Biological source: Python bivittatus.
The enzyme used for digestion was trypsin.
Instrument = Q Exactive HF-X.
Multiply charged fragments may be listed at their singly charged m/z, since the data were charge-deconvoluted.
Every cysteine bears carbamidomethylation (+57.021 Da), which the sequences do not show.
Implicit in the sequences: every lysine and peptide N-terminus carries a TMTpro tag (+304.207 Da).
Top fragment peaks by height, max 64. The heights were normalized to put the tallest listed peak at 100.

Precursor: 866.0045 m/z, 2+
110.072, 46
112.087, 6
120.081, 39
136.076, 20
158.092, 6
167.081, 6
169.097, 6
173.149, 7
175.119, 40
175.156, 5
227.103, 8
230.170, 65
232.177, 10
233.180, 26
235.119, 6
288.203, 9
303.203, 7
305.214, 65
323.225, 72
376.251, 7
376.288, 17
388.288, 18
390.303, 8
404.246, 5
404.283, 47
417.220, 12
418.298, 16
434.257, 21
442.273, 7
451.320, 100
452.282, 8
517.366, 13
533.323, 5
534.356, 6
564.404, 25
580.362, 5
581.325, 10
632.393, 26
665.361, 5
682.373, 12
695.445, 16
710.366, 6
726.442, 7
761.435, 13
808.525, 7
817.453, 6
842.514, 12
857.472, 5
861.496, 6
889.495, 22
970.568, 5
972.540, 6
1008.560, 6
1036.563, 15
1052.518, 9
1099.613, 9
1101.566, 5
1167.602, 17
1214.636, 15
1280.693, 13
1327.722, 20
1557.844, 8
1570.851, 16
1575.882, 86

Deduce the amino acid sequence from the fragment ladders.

Given a precursor m/z of 866.0045 and a charge of 2+, the neutral mass equals 1729.994 Da.

Take water plus a proton (19.018) as the start and read the y series from the C-terminus:
y1 451.320: +432.302 = K(+304.21)
y2 564.404: +113.084 = L/I
y3 695.445: +131.041 = M
y4 842.514: +147.069 = F
y5 970.568: +128.054 = Q
y6 1099.613: +129.045 = E
y7 1214.636: +115.023 = D
y8 1327.722: +113.086 = L/I
Gap from the last y ion to MH+: 403.28 = V with the terminal +304.21

b-ion ladder, read starting at the N-terminus, from a single proton (1.007):
b1 404.283: +403.276 = V with the terminal +304.21
b2 517.366: +113.083 = L/I
b3 632.393: +115.027 = D
b4 761.435: +129.042 = E
b5 889.495: +128.060 = Q
b6 1036.563: +147.068 = F
b7 1167.602: +131.039 = M
b8 1280.693: +113.091 = L/I
End of the b ladder to MH+ - H2O: 432.30 = K(+304.21)

We match the spectrum to VIDEQFMLK, calculated mass 1729.993 Da. Note that the steps do not separate L from I.

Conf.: very strong
What each peak is:
120.081 → F immonium
305.214 → tag ion
376.288 → a1
404.283 → b1
451.320 → y1
517.366 → b2
564.404 → y2
632.393 → b3
695.445 → y3
761.435 → b4
842.514 → y4
861.496 → a5
889.495 → b5
970.568 → y5
1036.563 → b6
1099.613 → y6
1167.602 → b7
1214.636 → y7
1280.693 → b8
1327.722 → y8